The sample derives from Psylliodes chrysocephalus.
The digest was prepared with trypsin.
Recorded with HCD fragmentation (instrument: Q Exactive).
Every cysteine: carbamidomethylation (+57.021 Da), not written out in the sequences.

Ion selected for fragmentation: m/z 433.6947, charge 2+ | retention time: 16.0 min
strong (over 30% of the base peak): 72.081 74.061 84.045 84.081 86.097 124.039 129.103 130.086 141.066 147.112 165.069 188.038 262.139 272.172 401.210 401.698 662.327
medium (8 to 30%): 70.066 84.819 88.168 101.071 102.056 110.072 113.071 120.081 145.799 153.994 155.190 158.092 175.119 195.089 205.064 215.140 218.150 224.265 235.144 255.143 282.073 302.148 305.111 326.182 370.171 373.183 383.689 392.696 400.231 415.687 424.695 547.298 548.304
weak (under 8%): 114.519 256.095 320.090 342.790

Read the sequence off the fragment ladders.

At charge 2+, a precursor m/z of 433.6947 gives a neutral mass of 865.375 Da.

From the C-terminus, the y series, with water plus one proton (19.018) as its origin:
y1 175.119: +156.101 = R
y2 272.172: +97.053 = P
y3 400.231: +128.059 = Q
y4 547.298: +147.067 = F
y5 662.327: +115.029 = D
The whole peptide (MH+) lies 204.06 above the last y ion, matching tentatively G + M(+15.99), order unknown

b ions in order from the N-terminus, measured from a proton (1.007):
b2 205.064: +204.057 = tentatively G + M(+15.99), order unknown
b3 320.090: +115.026 = D

Putting the steps together: [gap 204.057]DFQPR. This is not a full sequence.

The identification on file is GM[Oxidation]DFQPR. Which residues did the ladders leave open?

204.057: GM[Oxidation], 204.057 by calculation
Calculated mass 865.375 Da; observed 865.375 Da.

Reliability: 99%
Peaks accounted for:
* 70.066 = imm P
* 84.045 = imm Q-NH3
* 101.071 = imm Q
* 120.081 = imm F
* 141.066 = b2-CH4SO
* 158.092 = y1-NH3
* 175.119 = y1
* 205.064 = b2
* 255.143 = y2-NH3
* 256.095 = b3-CH4SO
* 272.172 = y2
* 320.090 = b3
* 400.231 = y3
* 401.698 = prec-CH4SO 2+
* 424.695 = prec-H2O 2+
* 547.298 = y4
* 662.327 = y5